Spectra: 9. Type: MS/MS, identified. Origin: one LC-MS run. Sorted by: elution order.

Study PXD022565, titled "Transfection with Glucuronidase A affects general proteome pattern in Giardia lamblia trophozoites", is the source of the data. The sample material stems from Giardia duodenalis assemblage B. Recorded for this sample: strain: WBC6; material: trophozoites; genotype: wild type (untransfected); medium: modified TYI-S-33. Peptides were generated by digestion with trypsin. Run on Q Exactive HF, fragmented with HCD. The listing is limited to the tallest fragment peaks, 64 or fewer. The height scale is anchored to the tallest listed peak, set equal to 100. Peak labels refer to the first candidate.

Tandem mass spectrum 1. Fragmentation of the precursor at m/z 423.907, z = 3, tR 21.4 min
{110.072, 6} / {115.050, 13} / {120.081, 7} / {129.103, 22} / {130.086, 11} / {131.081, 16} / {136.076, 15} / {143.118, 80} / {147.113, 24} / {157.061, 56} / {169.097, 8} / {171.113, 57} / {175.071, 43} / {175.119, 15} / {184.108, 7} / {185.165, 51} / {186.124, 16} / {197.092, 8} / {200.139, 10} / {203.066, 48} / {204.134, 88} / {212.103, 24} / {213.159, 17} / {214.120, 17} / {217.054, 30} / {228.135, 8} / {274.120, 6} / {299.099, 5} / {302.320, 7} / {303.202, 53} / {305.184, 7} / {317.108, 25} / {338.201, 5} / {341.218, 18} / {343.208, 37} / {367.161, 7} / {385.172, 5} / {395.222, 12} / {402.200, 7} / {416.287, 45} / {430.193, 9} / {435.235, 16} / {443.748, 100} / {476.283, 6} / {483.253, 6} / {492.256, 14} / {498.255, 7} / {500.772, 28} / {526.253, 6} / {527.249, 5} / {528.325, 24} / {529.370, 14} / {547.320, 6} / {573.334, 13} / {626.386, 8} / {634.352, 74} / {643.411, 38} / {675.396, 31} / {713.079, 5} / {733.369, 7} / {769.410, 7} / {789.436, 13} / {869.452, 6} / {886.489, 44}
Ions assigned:
175.12	y1
343.21	y3
528.33	y5
675.40	y6
338.20	y6^2+
789.44	y7
395.22	y7^2+
886.49	y8
443.75	y8^2+
500.77	y9^2+
171.11	b2
435.24	y8-NH3^2+
492.26	y9-NH3^2+
143.12	a2
120.08	Imm-F
Candidate peptides:
* VAVNPNFGKPAR (confidence 99%)

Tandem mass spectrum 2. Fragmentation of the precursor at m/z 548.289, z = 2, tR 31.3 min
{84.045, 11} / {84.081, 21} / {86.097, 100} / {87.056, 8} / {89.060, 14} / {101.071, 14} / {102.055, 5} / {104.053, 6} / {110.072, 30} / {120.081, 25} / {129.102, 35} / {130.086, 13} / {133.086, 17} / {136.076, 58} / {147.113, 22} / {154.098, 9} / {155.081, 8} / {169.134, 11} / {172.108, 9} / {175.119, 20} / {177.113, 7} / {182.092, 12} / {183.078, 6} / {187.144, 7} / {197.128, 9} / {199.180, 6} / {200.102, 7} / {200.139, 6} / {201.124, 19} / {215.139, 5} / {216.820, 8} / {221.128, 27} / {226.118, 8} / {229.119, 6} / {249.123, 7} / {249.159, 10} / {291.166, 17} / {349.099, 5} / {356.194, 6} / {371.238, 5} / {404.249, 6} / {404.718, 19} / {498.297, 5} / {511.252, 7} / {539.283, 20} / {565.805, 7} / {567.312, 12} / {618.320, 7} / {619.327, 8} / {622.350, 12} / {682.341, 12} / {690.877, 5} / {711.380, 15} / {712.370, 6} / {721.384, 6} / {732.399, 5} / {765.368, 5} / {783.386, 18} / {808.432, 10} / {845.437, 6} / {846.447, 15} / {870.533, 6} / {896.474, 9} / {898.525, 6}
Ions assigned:
147.11	y1
291.17	y3
404.25	y4
567.31	y5
682.34	y6
783.39	y7
896.47	y8
200.10	b2
129.10	y1-H2O
130.09	y1-NH3
765.37	y7-H2O
182.09	b2-H2O
183.08	b2-NH3
511.25	b5-H2O
101.07	a1
172.11	a2
539.28	parent-H2O^2+
187.14	LT-CO internal
197.13	LT-H2O internal
215.14	LT internal
84.05	Imm-Q-NH3
84.08	Imm-K-NH3
86.10	Imm-L/I
136.08	Imm-Y
Candidate peptides:
* QALTDYLGSK (confidence 99%)

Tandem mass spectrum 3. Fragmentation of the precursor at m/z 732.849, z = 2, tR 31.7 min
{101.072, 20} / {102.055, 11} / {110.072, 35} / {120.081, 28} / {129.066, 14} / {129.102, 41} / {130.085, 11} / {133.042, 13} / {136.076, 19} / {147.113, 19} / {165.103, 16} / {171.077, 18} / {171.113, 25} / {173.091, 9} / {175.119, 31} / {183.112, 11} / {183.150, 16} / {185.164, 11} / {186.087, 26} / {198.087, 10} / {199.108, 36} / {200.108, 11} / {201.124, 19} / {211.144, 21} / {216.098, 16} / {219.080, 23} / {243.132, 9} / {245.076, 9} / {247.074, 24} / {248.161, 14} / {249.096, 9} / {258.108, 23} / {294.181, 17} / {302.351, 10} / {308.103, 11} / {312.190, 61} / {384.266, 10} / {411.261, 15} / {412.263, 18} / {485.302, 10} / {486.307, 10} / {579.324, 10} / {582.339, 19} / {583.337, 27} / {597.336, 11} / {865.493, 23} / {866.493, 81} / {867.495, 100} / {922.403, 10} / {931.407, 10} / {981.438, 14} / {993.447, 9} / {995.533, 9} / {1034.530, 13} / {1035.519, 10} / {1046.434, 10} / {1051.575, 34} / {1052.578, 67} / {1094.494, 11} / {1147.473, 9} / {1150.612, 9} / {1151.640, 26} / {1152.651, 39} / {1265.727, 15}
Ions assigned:
147.11	y1
922.40	y8
993.45	y9
1094.49	y10
129.07	b2
258.11	b3
129.10	y1-H2O
130.09	y1-NH3
101.07	a2
102.06	Imm-E
Candidate peptides:
* AGELTAAEEDALM[+15.9949]K (confidence 90%)

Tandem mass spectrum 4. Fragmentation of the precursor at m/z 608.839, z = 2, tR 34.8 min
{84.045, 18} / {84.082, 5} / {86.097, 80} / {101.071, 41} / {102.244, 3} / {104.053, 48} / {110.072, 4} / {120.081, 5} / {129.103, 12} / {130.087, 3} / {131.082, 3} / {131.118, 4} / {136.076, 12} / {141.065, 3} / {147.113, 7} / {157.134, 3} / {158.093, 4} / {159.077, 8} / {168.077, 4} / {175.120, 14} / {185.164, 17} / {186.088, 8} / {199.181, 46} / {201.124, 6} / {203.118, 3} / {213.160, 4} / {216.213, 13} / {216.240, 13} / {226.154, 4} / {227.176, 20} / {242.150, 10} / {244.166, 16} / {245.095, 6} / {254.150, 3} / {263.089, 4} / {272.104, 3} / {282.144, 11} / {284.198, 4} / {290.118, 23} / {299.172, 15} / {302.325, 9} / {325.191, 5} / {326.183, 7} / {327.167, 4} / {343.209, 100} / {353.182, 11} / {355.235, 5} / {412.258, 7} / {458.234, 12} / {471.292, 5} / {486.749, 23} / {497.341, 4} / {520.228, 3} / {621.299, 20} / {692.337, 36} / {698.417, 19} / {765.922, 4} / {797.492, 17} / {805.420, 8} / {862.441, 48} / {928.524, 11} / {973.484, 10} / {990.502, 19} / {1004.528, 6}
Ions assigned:
175.12	y1
343.21	y3
458.23	y4
621.30	y5
692.34	y6
805.42	y7
862.44	y8
990.50	y9
227.18	b2
355.24	b3
412.26	b4
158.09	y1-NH3
326.18	y3-NH3
486.75	y9-H2O^2+
199.18	a2
186.09	QG internal
242.15	LQ internal
299.17	LQG internal
84.05	Imm-Q-NH3
86.10	Imm-L/I
101.07	Imm-Q
136.08	Imm-Y
Candidate peptides:
* LLQGLAYDPAR (confidence 99%)
Apparently also in the isolation window: TGMMVVQNLPK [z=2] - y1 147.11, b2 159.08, y2 244.17, b3 290.12, y4 471.29, b5 520.23, y6 698.42, y7 797.49, y8 928.52

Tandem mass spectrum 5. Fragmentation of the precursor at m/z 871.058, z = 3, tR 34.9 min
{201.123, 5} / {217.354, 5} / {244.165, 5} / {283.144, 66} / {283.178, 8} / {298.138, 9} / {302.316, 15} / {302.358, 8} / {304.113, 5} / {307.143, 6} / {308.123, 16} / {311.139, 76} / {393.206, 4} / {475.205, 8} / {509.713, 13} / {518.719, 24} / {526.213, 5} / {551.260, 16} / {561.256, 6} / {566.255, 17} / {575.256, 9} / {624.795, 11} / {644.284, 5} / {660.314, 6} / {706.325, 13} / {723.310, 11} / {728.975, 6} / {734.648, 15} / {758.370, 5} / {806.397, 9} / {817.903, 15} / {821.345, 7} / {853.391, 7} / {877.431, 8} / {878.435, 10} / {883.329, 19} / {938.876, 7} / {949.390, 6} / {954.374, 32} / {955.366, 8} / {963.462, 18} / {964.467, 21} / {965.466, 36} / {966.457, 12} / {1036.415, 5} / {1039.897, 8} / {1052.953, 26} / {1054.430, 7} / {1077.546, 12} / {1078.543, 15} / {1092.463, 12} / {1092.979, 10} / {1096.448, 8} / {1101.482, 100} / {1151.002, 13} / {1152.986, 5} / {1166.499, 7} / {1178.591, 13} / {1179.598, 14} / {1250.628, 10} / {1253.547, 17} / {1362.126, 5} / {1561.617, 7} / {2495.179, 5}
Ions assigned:
551.26	y5
723.31	y7
883.33	y8
954.37	y9
1253.55	y12
1052.95	y20^2+
1101.48	y21^2+
1151.00	y22^2+
311.14	b2
1036.42	y10-NH3
518.72	y10-NH3^2+
575.26	y11-NH3^2+
1092.46	y21-H2O^2+
1092.98	y21-NH3^2+
283.14	a2
201.12	SI internal
304.11	DTS internal
526.21	PPDTD internal
Candidate peptides:
* YFVPPDTDASHQSIVAC[+57.0215]GDTSGMR (confidence 90%)

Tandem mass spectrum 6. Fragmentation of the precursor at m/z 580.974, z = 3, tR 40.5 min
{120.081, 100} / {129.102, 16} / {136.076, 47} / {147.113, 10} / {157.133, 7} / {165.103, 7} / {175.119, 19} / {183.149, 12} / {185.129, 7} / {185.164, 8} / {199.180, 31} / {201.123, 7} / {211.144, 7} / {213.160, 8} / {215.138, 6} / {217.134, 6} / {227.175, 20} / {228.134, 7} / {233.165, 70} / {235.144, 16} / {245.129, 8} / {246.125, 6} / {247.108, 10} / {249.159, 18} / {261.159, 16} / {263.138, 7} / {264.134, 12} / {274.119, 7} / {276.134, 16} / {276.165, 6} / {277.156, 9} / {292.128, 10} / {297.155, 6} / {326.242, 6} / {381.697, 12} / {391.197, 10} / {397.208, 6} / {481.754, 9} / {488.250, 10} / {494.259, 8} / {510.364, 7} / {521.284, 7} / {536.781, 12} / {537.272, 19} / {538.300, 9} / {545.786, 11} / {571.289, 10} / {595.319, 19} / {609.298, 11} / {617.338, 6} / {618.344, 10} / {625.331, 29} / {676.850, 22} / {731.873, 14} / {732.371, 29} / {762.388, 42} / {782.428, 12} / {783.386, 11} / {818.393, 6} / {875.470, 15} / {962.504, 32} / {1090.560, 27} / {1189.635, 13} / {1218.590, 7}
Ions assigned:
175.12	y1
276.17	y2
538.30	y4
625.33	y5
762.39	y6
381.70	y6^2+
875.47	y7
962.50	y8
481.75	y8^2+
1090.56	y9
545.79	y9^2+
1189.64	y10
595.32	y10^2+
676.85	y11^2+
494.26	y12^3+
261.16	b2
536.78	y9-H2O^2+
537.27	y9-NH3^2+
731.87	y12-H2O^2+
732.37	y12-NH3^2+
233.17	a2
201.12	SL internal
228.13	VQ internal
235.14	YV-CO internal
263.14	YV internal
264.13	QY-CO internal
276.13	FQ internal
292.13	QY internal
391.20	QYV internal
120.08	Imm-F
136.08	Imm-Y
Candidate peptides:
* LFQYVQSLHSYVTR (confidence 99%)

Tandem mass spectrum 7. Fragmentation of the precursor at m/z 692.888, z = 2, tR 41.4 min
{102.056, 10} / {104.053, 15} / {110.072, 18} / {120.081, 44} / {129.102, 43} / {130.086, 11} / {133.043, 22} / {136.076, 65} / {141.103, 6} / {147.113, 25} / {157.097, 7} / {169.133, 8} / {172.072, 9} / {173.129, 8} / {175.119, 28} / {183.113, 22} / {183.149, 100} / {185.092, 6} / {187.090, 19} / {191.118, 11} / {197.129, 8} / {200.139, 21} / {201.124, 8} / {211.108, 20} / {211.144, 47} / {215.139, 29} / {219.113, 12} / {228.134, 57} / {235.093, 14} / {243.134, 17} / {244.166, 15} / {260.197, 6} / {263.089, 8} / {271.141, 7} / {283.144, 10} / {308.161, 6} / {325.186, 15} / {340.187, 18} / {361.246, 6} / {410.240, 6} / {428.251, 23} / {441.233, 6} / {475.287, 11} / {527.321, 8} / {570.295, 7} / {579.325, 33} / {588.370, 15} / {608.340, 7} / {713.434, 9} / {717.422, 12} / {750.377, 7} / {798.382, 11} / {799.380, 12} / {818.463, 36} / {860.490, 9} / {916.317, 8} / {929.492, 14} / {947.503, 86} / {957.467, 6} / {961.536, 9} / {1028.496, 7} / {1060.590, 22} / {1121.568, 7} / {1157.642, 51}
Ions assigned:
147.11	y1
260.20	y2
361.25	y3
475.29	y4
588.37	y5
818.46	y7
947.50	y8
1060.59	y9
1157.64	y10
579.33	y10^2+
228.13	b2
325.19	b3
129.10	y1-H2O
130.09	y1-NH3
929.49	y8-H2O
211.11	b2-NH3
308.16	b3-NH3
200.14	a2
340.19	PIE internal
441.23	PIET internal
102.06	Imm-E
Candidate peptides:
* INPIETEINTLK (confidence 99%)

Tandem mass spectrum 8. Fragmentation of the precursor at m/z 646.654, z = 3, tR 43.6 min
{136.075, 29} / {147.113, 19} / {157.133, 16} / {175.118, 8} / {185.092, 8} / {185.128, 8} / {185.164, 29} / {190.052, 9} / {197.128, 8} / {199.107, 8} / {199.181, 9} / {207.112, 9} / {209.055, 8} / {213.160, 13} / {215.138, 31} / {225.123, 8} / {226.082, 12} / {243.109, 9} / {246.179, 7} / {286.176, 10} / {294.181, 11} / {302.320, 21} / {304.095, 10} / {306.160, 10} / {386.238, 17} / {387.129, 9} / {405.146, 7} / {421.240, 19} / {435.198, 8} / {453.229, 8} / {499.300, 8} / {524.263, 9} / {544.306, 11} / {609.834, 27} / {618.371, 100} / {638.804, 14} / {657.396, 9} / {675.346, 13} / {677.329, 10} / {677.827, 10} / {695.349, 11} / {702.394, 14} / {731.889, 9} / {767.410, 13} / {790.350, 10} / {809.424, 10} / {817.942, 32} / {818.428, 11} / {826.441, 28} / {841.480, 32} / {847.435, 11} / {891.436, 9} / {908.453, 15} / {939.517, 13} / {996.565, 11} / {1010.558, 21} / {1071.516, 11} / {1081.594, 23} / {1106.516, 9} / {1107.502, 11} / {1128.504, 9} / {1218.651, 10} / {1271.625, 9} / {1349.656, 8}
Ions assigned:
147.11	y1
246.18	y2
826.44	y8
939.52	y9
1010.56	y10
1081.59	y11
1218.65	y12
609.83	y12^2+
675.35	y13^2+
731.89	y14^2+
767.41	y15^2+
817.94	y16^2+
304.10	b3
405.15	b4
790.35	b16^2+
809.42	y8-NH3
387.13	b4-H2O
286.18	TAL internal
453.23	ALMH internal
Candidate peptides:
* DGMTALMHAAIGSHADIVK (confidence 90%)

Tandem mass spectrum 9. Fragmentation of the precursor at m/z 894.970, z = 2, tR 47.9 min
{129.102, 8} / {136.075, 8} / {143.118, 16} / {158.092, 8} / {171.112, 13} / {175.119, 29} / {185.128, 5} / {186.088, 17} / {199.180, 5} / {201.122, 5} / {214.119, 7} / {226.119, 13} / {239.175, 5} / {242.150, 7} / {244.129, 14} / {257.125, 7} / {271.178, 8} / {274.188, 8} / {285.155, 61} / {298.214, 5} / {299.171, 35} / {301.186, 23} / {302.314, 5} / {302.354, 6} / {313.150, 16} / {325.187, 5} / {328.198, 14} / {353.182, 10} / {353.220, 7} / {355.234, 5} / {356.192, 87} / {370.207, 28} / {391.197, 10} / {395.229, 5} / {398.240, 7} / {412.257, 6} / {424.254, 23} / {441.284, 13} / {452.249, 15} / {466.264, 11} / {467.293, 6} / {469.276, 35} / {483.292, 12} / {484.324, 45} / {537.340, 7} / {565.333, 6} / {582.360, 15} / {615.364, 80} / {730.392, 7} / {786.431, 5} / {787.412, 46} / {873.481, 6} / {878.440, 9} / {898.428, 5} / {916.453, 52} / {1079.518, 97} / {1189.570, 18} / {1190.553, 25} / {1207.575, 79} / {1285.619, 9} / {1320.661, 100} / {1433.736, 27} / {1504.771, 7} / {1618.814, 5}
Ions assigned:
175.12	y1
274.19	y2
484.32	y4
615.36	y5
730.39	y6
787.41	y7
916.45	y8
1079.52	y9
1207.58	y10
1320.66	y11
1433.74	y12
1504.77	y13
1618.81	y14
171.11	b2
285.16	b3
356.19	b4
469.28	b5
582.36	b6
873.48	b8
158.09	y1-NH3
467.29	y4-NH3
1189.57	y10-H2O
1190.55	y10-NH3
452.25	b5-NH3
565.33	b6-NH3
143.12	a2
328.20	a4
441.28	a5
185.13	AL internal
186.09	NA internal
214.12	VN internal
242.15	LQ internal
298.21	ALL internal
299.17	NAL internal
355.23	LLQ internal
398.24	VNAL internal
412.26	NALL internal
136.08	Imm-Y
Candidate peptides:
* AVNALLQYEGDMPIVR (confidence 99%)